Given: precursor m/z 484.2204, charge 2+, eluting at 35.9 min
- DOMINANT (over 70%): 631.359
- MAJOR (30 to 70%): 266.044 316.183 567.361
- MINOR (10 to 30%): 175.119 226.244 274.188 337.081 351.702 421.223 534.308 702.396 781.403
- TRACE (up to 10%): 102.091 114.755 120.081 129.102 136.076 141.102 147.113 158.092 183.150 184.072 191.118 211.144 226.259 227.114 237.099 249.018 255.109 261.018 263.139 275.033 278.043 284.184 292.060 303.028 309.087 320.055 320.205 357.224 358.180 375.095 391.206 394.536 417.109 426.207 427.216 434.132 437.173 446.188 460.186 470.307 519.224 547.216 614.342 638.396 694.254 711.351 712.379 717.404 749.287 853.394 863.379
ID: NC[+47.9847]APIM[+15.9949]VR, probability 90%
Modifications: trioxidation on C2 and oxidation on M6
Calculated monoisotopic mass: 966.4263 Da
Matched intensity: 79%
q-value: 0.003
Source protein: L-ascorbate peroxidase 1, cytosolic (APX1, Q05431)
Residues the ladder does not order: none
Explained peaks: y1-NH3 158.092, y1 175.119, int. PI-CO 183.150, int. PI 211.144, b2-NH3 249.018, b2 266.044, y2 274.188, y5-CH4SO^2+ 284.184, a3 309.087, y5^2+ 316.183, b3-NH3 320.055, b3 337.081, y6^2+ 351.702, y3-CH4SO 357.224, int. PIM[+15.9949] 358.180, b4-NH3 417.109, y3 421.223, b4 434.132, y4-CH4SO 470.307, a5 519.224, y4 534.308, b5 547.216, y5-CH4SO 567.361, y5 631.359, y6-CH4SO 638.396, b6 694.254, y6 702.396, y7 853.394

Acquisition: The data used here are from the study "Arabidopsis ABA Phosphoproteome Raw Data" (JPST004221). Sample source (organism): Arabidopsis thaliana. Sample details: strain: Col-0; genotype: wild type; material: shoot; treatment: abscisic acid (ABA); dose: 50 µM; time: 90 min; extract: phosphopeptide enrichment (HAMMOC). Digest: trypsin. Mass spectrometer: Q Exactive. Fragmentation method: HCD.